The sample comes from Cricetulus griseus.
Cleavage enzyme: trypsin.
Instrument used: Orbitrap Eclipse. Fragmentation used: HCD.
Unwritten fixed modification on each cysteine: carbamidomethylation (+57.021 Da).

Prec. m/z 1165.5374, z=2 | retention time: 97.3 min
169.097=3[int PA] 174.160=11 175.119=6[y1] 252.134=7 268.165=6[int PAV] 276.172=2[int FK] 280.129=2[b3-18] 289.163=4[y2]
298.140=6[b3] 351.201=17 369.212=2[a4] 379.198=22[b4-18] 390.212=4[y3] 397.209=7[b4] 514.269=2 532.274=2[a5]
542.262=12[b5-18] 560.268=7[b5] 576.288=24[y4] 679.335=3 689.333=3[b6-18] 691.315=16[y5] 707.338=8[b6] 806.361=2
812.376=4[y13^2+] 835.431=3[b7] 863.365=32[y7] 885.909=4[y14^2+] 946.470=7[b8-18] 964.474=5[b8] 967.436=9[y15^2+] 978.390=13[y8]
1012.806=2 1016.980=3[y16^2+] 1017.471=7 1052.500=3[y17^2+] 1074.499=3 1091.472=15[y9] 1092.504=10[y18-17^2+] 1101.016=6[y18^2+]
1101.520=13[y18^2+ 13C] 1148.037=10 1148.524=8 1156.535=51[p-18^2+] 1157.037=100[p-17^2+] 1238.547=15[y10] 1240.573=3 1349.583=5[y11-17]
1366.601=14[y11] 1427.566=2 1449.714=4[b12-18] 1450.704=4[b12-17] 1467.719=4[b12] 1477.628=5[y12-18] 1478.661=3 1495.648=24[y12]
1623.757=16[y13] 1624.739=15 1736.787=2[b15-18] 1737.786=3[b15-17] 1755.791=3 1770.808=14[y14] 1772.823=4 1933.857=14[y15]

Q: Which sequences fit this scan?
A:
#1 EPAVYFKEQFLDGDDWTNR, 99%

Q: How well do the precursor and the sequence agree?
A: Calculation gives m/z 1165.5398, hence an error of -2.1 ppm.